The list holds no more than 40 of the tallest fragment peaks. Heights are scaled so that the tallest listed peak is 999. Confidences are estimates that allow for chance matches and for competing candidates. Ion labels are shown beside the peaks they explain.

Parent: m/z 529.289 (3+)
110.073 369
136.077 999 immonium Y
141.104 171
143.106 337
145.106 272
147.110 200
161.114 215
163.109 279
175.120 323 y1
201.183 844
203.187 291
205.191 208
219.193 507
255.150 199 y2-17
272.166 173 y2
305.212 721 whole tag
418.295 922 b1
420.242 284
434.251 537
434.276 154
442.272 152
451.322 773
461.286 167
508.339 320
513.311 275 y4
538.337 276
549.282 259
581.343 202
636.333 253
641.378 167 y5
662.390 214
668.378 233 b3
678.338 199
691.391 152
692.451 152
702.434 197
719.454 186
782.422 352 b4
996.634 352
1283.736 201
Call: [iTRAQ8plex]-IYSNYQQIPR
Confidence in the match: very high
Molecular formula: C65[13C]7H112N19[15N]O20; Observed mass: 1584.845 Da

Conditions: The material is from Arachis hypogaea. Experimental condition: run type: fraction series; material: shell; extract: high-pH reversed-phase peptide fraction; itraq channels: mixed treatment conditions. Enzyme used for proteolysis: trypsin. Acquisition instrument: TripleTOF 5600.